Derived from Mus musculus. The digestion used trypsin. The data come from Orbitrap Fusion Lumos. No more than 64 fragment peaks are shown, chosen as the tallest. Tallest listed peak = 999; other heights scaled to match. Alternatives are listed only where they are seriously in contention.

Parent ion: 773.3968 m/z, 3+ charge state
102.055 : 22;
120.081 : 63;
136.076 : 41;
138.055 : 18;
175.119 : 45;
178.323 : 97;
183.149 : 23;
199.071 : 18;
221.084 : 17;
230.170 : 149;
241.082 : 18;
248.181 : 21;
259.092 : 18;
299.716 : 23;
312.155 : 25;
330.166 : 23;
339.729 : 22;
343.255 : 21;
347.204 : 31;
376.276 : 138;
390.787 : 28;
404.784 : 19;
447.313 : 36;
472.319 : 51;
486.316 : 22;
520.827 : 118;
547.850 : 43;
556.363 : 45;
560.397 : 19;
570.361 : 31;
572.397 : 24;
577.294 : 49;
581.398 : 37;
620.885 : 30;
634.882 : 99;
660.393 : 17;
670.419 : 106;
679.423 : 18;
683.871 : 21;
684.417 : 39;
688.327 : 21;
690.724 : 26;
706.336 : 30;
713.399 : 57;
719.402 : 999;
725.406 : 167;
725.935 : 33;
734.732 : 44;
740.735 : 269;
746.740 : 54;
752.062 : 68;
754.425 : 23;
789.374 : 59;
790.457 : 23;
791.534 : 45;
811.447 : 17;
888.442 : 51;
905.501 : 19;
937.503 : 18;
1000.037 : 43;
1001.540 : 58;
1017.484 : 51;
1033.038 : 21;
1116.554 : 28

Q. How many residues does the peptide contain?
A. Number of residues: 17.

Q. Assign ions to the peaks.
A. E immonium = 102.055; Y immonium = 136.076; y1 = 175.119; tag ion = 230.170; b3^2+ = 299.716; b4-17^2+ = 339.729; b1 = 343.255; y3 = 347.204; b5^2+ = 404.784; b6^2+ = 486.316; b7-98^2+ = 520.827; b8-98^2+ = 570.361; y5 = 577.294; b3-17 = 581.398; b9-98^2+ = 634.882; b9^2+ = 683.871; b10-98^2+ = 684.417; y6-18 = 688.327; y6 = 706.336; precursor-98^3+ = 740.735; precursor-64^3+ = 752.062; y7-64 = 789.374; b5-17 = 791.534; y8-64 = 888.442; b14-98^2+ = 937.503; y9-64 = 1017.484; y10-64 = 1116.554

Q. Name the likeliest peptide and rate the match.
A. (+229.16)-LVRPLYS(+79.97)VEVM(+15.99)ETETAR
Match confidence: firm, 99%
Next best: n/a

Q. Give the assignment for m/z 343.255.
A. The identity of the m/z 343.255 peak is b1: the first residue (L), charge 1+.